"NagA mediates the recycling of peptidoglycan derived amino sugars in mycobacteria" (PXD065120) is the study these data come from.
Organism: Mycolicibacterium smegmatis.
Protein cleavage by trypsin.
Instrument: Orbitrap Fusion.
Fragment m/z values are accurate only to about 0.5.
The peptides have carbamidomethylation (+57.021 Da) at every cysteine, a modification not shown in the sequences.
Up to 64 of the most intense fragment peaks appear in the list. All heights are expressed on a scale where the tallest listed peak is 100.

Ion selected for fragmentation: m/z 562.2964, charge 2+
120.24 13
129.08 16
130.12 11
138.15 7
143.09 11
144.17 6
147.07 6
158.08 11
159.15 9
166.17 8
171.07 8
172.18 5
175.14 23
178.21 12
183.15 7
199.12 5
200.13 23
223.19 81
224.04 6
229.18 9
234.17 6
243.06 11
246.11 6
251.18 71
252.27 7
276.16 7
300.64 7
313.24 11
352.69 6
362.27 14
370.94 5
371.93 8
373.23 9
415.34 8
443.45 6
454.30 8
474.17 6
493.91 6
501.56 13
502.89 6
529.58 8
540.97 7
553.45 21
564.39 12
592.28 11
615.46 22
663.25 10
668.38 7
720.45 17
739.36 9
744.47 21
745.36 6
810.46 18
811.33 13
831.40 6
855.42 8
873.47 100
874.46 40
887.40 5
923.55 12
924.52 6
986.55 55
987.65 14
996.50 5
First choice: HLEENLAAAR, probability 0.99
PTMs: none; Theoretical neutral mass: 1122.5782 Da; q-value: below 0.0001
Labelled peaks: y1-17 158.08, y1 175.14, a2 223.19, y2-17 229.18, b2-17 234.17, y2 246.11, b2 251.18, b3-18 362.27, y9^2 493.91, parent-18^2 553.45, y6 615.46, y7 744.47, y7 M+1 745.36, y8-18 855.42, y8 873.47, y8 M+1 874.46, y9 986.55, y9 M+1 987.65